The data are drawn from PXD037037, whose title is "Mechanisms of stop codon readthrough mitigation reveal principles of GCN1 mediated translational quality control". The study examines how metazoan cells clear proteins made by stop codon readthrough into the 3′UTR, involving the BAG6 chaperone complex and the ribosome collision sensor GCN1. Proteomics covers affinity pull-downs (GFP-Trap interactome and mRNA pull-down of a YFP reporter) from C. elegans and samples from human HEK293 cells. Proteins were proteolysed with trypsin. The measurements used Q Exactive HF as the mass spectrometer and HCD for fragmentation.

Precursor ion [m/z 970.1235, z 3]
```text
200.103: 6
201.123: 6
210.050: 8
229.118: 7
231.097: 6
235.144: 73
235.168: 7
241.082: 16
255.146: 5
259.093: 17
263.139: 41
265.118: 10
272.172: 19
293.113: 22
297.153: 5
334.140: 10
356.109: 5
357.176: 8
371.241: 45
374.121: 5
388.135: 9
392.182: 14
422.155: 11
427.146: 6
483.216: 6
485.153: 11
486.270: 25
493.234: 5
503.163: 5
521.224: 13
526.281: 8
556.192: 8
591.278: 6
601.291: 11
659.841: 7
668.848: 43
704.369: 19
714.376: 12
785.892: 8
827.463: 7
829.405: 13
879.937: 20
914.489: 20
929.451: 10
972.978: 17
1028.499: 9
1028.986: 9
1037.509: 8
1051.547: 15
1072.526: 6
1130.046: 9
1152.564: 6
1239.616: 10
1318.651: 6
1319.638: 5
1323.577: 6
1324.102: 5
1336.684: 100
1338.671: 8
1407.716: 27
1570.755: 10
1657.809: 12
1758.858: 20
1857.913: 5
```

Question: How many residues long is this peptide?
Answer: Number of residues: 26.

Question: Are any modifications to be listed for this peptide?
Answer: No reportable modification.

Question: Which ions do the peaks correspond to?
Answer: y2 +PR at 272.172, y3 +V at 371.241, y4 +D at 486.270, y5 +D at 601.291, y6 +I at 714.376, y7 +I at 827.463, y8 +S at 914.489, y9 +H at 1051.547, y9++ at 526.281, y11 +ST at 1239.616, y12 +P at 1336.684, y12++ at 668.848, y13 +A at 1407.716, y13++ at 704.369, y14 +Y at 1570.755, y14++ at 785.892, y15 +S at 1657.809, y15++ at 829.405, y16 +T at 1758.858, y16++ at 879.937, y17 +V at 1857.913, y18++ +S at 972.978, y20++ +AQ at 1072.526, y21++ +D at 1130.046, b2 +VY at 263.139, b3 +E at 392.182, b4 +E at 521.224, y2-NH3 at 255.146, y12-H2O at 1318.651, y12-NH3 at 1319.638, y12-H2O++ at 659.841, y19-NH3++ at 1028.499, a2 at 235.144, internal AQ at 200.103, internal VT at 201.123, internal ID at 229.118, internal EE-CO at 231.097, internal EE-H2O at 241.082, internal EE at 259.093, internal YE-CO at 265.118, internal YE at 293.113, internal EED-H2O at 356.109, internal APST at 357.176, internal EED at 374.121, internal EEE at 388.135, internal YEE at 422.155, internal EEED at 503.163

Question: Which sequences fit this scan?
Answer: VYEEEDAQSVTSYAPSTHSIIDDVPR, 99%

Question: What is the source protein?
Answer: Mitochondrial scaffolding protein 1 (mics-1, Q22638, Caenorhabditis elegans), residues 199 to 224.